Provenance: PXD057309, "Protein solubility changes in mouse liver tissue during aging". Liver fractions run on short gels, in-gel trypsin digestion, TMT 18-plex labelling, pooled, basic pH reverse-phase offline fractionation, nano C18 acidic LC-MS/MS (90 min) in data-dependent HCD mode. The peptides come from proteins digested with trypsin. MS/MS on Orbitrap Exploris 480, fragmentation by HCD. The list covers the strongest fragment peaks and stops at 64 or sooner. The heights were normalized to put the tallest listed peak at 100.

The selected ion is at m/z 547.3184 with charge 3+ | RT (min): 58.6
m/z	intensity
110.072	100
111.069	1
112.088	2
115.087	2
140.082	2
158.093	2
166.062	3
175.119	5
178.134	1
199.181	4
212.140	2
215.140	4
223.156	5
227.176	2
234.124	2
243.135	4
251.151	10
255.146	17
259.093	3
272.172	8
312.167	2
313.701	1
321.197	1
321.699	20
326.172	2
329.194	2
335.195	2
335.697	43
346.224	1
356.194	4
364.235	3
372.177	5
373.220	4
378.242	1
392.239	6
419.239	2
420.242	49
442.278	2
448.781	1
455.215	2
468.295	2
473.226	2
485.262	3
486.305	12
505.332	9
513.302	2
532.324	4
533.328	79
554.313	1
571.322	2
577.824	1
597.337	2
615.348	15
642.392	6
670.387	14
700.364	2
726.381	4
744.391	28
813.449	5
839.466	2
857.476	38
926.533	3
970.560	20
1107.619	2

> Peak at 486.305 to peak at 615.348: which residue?
Observed difference: 129.043. Matching residue: glutamate (E). Residue mass: 129.043.

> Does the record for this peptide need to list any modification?
Yes, list a TMTpro tag on the N-terminus.

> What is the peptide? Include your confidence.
{"(tmtpro)-DLHLLEEITPR": "99%"}

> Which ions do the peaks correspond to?
Imm-H 110.072 | Imm-R-NH3 112.088 | y1-NH3 158.093 | y1 175.119 | internal LL-CO 199.181 | internal IT 215.140 | internal LH-CO 223.156 | internal LL 227.176 | internal LE 243.135 | internal LH 251.151 | y2-NH3 255.146 | internal EE 259.093 | y2 272.172 | b3^2 335.697 | y3-NH3 356.194 | internal LHL 364.235 | internal LEE 372.177 | y3 373.220 | b4^2 392.239 | b1 420.242 | b5^2 448.781 | y4-H2O 468.295 | internal EEIT 473.226 | internal LLEE 485.262 | y4 486.305 | a2 505.332 | b6^2 513.302 | b2 533.328 | y9^2 554.313 | b7^2 577.824 | y5-H2O 597.337 | y5 615.348 | a3 642.392 | b3 670.387 | y6-H2O 726.381 | y6 744.391 | y7-H2O 839.466 | y7 857.476 | y8 970.560 | y9 1107.619

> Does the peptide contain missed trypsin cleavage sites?
None were missed.